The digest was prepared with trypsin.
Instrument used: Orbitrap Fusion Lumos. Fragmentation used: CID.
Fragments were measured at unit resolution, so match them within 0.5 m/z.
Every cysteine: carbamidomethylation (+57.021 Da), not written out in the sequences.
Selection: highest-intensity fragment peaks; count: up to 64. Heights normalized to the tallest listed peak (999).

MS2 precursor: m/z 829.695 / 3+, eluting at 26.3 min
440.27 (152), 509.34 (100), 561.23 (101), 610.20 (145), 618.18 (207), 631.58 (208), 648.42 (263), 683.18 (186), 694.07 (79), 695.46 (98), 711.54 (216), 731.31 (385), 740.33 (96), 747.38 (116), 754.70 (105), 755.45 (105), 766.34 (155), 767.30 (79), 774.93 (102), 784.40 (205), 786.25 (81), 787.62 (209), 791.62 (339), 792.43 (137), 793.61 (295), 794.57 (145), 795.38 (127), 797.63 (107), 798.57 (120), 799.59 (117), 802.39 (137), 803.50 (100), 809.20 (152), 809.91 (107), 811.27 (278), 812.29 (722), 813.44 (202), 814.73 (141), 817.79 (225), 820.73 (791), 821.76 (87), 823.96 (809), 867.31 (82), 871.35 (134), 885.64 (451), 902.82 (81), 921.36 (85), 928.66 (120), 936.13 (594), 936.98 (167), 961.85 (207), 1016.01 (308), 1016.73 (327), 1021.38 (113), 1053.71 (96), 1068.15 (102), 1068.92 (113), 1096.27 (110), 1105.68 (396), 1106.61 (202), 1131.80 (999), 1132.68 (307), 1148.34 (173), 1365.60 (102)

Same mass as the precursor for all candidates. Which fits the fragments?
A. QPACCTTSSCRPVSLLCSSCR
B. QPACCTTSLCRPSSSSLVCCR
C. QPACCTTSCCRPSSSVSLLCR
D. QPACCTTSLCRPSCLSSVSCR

QPACCTTSCCRPSSSVSLLCR, option C. Ion types: b and y; matched: 8 for A, 8 for B, 14 for C and 7 for D.

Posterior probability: 0.99
Peak identities: 561.23 y4, 631.58 y11 2+, 648.42 y5, 711.54 y12 2+, 731.31 y18 3+ or b12-H2O 2+, 740.33 b12 2+, 747.38 y6, 774.93 b13-H2O 2+, 791.62 y13 2+, 823.96 precursor-H2O 3+, 885.64 y15 2+, 921.36 y8, 936.13 y16 2+, 1016.01 y17 2+, 1068.15 b19-H2O 2+, 1096.27 y18 2+, 1105.68 y10, 1106.61 y10 isotope, 1131.80 y19 2+